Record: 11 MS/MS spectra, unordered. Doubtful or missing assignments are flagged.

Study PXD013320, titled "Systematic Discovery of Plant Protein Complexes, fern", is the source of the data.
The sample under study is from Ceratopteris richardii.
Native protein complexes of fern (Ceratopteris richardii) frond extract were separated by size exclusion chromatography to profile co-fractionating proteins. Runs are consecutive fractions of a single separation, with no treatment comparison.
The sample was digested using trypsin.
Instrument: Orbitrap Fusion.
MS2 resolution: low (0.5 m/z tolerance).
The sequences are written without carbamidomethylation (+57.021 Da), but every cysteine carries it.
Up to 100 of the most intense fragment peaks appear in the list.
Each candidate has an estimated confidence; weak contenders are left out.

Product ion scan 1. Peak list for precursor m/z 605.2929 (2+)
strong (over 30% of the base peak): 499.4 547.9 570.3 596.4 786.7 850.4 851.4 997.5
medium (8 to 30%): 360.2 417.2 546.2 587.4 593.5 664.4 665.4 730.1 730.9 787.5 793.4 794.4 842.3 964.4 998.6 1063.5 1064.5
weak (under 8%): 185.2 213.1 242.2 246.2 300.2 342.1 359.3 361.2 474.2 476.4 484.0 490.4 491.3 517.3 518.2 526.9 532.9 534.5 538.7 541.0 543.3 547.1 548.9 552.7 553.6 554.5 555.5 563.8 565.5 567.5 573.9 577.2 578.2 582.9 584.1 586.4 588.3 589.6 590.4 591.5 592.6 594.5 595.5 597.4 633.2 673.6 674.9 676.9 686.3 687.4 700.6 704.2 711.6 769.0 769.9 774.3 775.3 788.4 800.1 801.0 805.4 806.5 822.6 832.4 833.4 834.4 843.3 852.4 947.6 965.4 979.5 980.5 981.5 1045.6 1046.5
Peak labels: y2 at 246.2, y3 at 359.3, y5 at 664.4, y6 at 793.4, y7 at 850.4, y8 at 997.5, y8²⁺ at 499.4, y9²⁺ at 547.9, b2 at 213.1, b3 at 360.2, b4 at 417.2, b5 at 546.2, b6 at 633.2, b8 at 964.4, b9 at 1063.5, y6-H2O at 775.3, y7-H2O at 832.4, y8-NH3 at 980.5, b3-H2O at 342.1, b9-H2O at 1045.6, a2 at 185.2, parent-H2O²⁺ at 596.4, b3 iso1 at 361.2, b5 iso1 at 547.1, y5 iso1 at 665.4, y6 iso1 at 794.4, b8 iso1 at 965.4, y8-NH3 iso1 at 981.5, y8 iso1 at 998.6, b9 iso1 at 1064.5
Likeliest peptide: DPFGESW[+31.9898]LVK
How sure: 90%
Not ruled out: none found

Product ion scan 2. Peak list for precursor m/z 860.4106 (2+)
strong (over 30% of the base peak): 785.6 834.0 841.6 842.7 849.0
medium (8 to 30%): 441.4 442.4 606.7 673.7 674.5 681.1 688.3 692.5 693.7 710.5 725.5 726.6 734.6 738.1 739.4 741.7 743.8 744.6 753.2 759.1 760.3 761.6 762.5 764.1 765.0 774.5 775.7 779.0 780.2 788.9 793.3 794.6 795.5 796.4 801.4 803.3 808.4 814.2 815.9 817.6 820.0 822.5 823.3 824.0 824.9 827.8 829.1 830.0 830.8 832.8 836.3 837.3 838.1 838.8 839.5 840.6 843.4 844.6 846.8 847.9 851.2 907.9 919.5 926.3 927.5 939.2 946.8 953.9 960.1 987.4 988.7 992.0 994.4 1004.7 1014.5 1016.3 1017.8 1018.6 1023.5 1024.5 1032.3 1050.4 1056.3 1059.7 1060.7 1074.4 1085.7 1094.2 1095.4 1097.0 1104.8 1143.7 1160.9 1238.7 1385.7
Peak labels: y9 at 1074.4, b7 at 793.3, b9 at 994.4, b11 at 1238.7, b12 at 1385.7
Likeliest peptide: FRPSSAFNSPFFTTN
How sure: 75%
Not ruled out: none found

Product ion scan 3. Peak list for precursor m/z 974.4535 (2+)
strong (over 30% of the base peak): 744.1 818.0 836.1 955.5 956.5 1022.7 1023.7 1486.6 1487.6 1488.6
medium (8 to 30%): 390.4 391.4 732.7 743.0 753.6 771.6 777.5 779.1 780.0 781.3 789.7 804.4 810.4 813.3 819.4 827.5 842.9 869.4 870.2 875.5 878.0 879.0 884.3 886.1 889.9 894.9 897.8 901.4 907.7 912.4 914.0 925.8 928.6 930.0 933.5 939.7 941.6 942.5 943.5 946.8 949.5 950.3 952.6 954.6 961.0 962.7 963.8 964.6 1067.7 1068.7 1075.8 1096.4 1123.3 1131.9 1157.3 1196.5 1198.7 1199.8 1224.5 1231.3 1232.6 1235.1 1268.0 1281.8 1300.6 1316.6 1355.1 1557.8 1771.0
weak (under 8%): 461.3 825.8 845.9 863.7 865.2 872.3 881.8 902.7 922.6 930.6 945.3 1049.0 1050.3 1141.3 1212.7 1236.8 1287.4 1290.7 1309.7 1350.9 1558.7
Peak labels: y14 at 1486.6, y14²⁺ at 744.1, y15 at 1557.8, y16²⁺ at 836.1, b3 at 390.4, b4 at 461.3, b10 at 1067.7, y14 iso1 at 1487.6, y15 iso1 at 1558.7
Likeliest peptide: YILAPTGTYSGGSWDACK selected as M+1
How sure: 25%
Not ruled out: none found

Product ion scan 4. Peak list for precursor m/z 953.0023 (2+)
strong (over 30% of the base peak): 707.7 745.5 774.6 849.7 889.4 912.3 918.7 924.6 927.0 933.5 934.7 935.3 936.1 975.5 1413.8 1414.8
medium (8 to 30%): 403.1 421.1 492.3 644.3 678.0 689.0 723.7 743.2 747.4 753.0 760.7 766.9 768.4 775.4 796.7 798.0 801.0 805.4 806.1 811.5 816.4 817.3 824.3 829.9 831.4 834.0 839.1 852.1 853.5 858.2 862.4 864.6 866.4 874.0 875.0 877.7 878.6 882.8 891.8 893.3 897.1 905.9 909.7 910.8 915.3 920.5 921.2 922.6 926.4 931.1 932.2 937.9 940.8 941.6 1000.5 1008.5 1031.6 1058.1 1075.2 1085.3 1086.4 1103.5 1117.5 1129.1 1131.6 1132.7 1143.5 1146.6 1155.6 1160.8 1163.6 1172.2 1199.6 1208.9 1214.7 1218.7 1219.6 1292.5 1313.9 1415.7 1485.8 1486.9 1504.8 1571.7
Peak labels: y10 at 1103.5, y11 at 1160.8, y14 at 1413.8, y14²⁺ at 707.7, y15²⁺ at 743.2, y17²⁺ at 874.0, y18²⁺ at 909.7, b4 at 421.1, b5 at 492.3, b8 at 745.5, b12 at 1143.5, b15 at 1485.8, y14 iso1 at 1414.8, b15 iso1 at 1486.9
Likeliest peptide: SAVYAPVGGEVIEVNSSVK
How sure: 99%
Not ruled out: none found

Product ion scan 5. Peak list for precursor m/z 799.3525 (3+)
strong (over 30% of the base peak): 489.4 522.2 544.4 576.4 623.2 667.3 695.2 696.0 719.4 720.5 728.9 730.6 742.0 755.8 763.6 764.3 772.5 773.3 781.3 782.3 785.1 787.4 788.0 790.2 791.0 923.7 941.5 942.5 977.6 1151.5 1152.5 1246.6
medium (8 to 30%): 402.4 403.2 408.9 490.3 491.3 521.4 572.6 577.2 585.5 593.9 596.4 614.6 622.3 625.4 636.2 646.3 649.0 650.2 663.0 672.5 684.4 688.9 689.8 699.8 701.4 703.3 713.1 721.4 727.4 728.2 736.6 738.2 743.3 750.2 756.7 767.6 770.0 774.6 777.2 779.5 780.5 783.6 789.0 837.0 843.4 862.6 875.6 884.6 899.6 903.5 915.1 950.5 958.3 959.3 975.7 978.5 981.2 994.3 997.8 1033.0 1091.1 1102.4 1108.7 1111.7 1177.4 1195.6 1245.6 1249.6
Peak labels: y6 at 785.1, y8 at 941.5, y10 at 1151.5, y10²⁺ at 576.4, y13²⁺ at 719.4, y18²⁺ at 975.7, b10²⁺ at 544.4, b12 at 1245.6, b21²⁺ at 1111.7, b12²⁺ or b6-H2O at 623.2
Likeliest peptide: DM[+15.9949]ALHGGNFQGTPIGVSM[+31.9898]DNMR
How sure: 25%
Not ruled out: DM[+15.9949]ALHGGNFQGTPIGVSMDNM[+31.9898]R - 15%
The peaks do not settle the modification site.

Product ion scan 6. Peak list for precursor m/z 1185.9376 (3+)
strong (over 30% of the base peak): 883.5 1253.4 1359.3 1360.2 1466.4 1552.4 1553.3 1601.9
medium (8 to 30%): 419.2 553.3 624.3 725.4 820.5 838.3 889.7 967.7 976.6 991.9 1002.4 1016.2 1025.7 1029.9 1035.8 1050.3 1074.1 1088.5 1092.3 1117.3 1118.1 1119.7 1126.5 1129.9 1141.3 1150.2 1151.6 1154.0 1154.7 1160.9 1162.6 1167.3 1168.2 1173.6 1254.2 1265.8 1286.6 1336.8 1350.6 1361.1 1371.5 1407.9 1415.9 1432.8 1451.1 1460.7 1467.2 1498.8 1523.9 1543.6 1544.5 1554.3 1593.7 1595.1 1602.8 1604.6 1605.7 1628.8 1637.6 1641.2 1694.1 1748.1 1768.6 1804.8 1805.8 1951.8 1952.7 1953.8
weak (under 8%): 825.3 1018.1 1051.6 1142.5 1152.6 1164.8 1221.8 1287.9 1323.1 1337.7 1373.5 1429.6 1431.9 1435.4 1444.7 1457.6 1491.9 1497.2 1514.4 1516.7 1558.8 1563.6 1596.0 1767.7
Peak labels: y9 at 883.5, y11 at 1119.7, y14 at 1431.9, y17 at 1748.1, y20²⁺ at 1074.1, y24²⁺ at 1253.4, y26²⁺ at 1359.3, y27²⁺ at 1415.9, y28²⁺ at 1466.4, y29²⁺ at 1523.9, y30²⁺ at 1552.4, y31²⁺ at 1601.9, y32²⁺ at 1637.6, y33²⁺ at 1694.1, y33³⁺ at 1129.9, b7 at 624.3, b8 at 725.4, b23²⁺ at 1154.7, b26²⁺ at 1336.8, b32²⁺ at 1641.2, b9-H2O at 820.5, b9 or b17-H2O²⁺ at 838.3
Likeliest peptide: APIAVGDTLPDGTLSHFDSNDALQHVSIHSLAAGK selected as M+1
How sure: 99%
Not ruled out: none found

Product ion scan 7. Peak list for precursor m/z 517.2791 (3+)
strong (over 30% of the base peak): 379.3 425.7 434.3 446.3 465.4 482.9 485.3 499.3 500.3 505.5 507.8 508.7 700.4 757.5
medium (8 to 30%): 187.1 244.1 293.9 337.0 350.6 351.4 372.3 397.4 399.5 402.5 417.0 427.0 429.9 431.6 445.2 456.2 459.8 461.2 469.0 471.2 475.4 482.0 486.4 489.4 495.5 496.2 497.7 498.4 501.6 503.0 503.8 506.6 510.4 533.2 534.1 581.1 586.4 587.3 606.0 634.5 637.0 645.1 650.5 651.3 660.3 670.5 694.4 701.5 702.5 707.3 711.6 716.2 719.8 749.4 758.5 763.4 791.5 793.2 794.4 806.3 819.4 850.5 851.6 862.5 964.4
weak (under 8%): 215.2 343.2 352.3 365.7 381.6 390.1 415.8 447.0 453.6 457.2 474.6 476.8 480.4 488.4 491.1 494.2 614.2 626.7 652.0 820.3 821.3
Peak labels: -
Likeliest peptide: not identified

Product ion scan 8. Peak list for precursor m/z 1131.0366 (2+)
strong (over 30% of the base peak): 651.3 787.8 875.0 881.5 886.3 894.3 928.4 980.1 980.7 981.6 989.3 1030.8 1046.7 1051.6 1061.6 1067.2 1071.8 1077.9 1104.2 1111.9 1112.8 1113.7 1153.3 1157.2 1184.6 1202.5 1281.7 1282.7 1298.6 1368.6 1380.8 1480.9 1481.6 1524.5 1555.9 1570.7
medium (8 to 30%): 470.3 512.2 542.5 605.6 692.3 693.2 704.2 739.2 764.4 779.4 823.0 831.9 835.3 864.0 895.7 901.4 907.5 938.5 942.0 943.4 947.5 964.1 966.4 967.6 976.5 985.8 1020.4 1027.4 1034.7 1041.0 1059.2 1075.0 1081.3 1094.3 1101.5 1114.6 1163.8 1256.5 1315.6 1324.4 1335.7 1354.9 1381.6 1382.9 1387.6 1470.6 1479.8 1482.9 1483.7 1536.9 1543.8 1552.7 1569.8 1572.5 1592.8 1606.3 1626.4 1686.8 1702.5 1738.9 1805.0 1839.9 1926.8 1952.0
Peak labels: y6 at 692.3, y7 at 779.4, y12 at 1281.7, y13 at 1380.8, y14 at 1479.8, y15 at 1592.8, b8 at 881.5, b9 at 980.7, b13 at 1368.6, b14 at 1482.9, b15 at 1569.8, b19 at 1952.0, y9-NH3 at 947.5, y17-NH3 at 1839.9, b6-H2O at 651.3, b7-H2O at 764.4, b15-NH3 at 1552.7, y12 iso1 at 1282.7, y13 iso1 at 1381.6
Likeliest peptide: GAM[+15.9949]EYTIVVSETANSPATLQY
How sure: 90%
Not ruled out: none found

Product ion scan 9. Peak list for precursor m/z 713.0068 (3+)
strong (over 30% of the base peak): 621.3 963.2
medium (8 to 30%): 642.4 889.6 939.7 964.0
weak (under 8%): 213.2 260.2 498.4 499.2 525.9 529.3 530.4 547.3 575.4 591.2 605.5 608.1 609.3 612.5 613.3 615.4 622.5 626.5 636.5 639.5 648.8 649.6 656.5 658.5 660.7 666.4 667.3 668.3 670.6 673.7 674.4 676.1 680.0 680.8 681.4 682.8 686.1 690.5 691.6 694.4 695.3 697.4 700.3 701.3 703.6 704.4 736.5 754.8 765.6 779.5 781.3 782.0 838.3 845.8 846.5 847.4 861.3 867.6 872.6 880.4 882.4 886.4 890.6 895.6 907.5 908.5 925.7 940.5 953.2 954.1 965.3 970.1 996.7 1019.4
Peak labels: -
Likeliest peptide: no confident match

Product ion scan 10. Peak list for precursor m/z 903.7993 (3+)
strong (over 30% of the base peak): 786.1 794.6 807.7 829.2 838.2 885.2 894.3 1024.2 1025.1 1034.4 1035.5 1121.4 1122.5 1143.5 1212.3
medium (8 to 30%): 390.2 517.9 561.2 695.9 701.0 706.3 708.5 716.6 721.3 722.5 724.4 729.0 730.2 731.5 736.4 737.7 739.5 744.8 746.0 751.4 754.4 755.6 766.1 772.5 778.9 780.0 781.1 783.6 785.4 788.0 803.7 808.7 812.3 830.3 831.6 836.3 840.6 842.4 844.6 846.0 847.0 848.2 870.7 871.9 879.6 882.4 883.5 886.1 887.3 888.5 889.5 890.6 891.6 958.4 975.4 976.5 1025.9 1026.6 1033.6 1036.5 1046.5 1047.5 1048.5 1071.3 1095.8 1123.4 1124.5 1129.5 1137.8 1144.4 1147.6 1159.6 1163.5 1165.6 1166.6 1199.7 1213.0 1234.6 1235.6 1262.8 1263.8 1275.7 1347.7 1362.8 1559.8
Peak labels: y7 at 751.4, y10 at 1034.4, y10²⁺ at 517.9, y11 at 1121.4, y12 at 1234.6, y13 at 1347.7, y15²⁺ at 772.5, y20²⁺ at 1071.3, y22²⁺ at 1163.5, y23²⁺ at 1212.3, y24²⁺ at 1262.8, b7 at 754.4, b8 at 882.4, b11 at 1165.6, b15²⁺ at 794.6, b16²⁺ at 838.2, b11-H2O at 1147.6, b14-H2O²⁺ at 729.0, b8 iso1 at 883.5, y10 iso1 at 1035.5, y11 iso1 at 1122.5, y12 iso1 at 1235.6
Likeliest peptide: IATPANWKPGEPVLISPSVSDEDASK selected as M+1
How sure: 99%
Not ruled out: none found

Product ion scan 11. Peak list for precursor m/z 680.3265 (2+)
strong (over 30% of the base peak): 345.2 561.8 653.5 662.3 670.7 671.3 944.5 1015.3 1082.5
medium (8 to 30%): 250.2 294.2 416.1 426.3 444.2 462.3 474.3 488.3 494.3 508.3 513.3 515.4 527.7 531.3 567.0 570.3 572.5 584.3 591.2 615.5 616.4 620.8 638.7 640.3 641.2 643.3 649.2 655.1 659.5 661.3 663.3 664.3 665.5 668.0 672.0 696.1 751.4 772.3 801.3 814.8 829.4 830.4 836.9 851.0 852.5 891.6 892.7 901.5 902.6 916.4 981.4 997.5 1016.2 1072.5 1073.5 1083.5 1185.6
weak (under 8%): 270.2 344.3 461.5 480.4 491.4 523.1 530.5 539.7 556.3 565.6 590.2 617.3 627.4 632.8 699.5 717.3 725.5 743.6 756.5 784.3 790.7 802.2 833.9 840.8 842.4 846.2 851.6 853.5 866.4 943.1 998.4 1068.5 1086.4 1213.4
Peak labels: y4 at 444.2, y5 at 515.4, y6 at 643.3, y7 at 772.3, y8 at 829.4, y9 at 944.5, y10²⁺ at 508.3, y11 at 1072.5, y12²⁺ at 572.5, b5 at 416.1, b6 at 531.3, b8 at 717.3, b10 at 916.4, b12 at 1086.4, b13 at 1185.6, y4-H2O at 426.3, b3-H2O at 270.2, b12-H2O at 1068.5, y3 or b4 at 345.2, y10 or b11 at 1015.3, parent-H2O²⁺ at 671.3, y11 iso1 at 1073.5
Likeliest peptide: N[+0.9840]TAGADGEQAVAVR
How sure: 95%
Not ruled out: none found